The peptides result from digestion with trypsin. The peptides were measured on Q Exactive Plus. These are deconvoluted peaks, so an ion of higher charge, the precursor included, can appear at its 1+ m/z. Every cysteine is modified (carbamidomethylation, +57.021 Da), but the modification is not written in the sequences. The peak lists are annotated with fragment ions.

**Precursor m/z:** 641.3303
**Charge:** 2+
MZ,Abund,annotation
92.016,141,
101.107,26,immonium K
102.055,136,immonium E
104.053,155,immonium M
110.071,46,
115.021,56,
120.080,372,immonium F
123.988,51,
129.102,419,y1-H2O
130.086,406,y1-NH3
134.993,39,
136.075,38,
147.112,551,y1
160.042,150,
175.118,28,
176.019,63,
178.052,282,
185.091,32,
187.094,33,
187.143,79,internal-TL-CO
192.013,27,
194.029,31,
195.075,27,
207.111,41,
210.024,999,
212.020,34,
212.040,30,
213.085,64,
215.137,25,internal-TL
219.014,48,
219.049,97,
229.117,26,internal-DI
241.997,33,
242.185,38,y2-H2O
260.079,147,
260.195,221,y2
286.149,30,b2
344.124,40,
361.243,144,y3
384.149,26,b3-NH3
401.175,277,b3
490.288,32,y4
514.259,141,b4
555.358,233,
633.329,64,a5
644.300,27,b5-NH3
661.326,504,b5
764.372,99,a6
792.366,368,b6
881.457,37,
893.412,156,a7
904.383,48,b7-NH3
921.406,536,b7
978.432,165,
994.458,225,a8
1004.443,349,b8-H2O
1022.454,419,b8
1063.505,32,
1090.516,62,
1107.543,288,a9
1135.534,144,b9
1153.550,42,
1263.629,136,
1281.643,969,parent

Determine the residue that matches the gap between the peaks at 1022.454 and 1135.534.
Spacing 113.080 -> leucine or isoleucine (L/I), residue mass 113.084.

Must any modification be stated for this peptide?
No, none.

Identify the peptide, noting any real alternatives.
{"REDIFMETLK": 0.99}

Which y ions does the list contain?
y1, y2, y3 and y4.

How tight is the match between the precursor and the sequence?
The calculated value is m/z 641.3290, and the resulting error is +2.0 ppm.

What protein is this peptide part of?
Zinc-alpha-2-glycoprotein (AZGP1, P25311), residues 93 to 102.

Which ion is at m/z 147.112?
m/z 147.112 is identified as y1, representing the last residue (K), charge 1+.